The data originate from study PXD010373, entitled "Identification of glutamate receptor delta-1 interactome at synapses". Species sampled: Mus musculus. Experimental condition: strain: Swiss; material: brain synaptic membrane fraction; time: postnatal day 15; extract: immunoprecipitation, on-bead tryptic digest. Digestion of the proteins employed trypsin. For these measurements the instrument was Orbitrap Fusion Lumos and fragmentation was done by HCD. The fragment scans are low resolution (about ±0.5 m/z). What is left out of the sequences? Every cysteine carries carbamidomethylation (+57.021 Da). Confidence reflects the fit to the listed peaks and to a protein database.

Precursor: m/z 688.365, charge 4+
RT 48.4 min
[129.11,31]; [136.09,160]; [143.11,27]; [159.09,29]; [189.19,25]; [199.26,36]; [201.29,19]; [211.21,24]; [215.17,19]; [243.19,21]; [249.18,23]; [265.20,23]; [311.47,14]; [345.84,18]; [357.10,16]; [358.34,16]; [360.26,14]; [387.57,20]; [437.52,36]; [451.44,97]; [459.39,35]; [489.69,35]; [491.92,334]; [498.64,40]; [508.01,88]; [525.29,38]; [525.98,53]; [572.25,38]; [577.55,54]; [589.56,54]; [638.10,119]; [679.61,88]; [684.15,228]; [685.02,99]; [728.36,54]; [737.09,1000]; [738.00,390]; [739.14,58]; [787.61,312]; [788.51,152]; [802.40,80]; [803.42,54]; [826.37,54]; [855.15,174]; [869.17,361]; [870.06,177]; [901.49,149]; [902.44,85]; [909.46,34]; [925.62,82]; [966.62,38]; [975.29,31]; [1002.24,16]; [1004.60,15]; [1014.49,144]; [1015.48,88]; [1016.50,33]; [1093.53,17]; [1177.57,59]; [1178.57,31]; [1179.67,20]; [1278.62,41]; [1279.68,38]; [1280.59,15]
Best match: STSQRIEVLYTPTAMIRPEPAHPR
Conf.: good, 90%
Formula: C120H196N36O36S
Intensity explained: 61%
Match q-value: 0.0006
Order not fixed by the main ion series: S1-T2, S3-E7, P12-T13, A14-R24
Annotated peaks:
mz,ion
638.10,y11++
737.09,y13++
491.92,y13+++
787.61,y14++
869.17,y15++
925.62,y16++
975.29,y17++
855.15,y22+++
189.19,b2
802.40,b7
901.49,b8
451.44,b8++
508.01,b9++
1177.57,b10
1278.62,b11
679.61,b12-H2O++ or y12-H2O++
684.15,prec-H2O++++
136.09,Y immonium
902.44,b8 isotope
1178.57,b10 isotope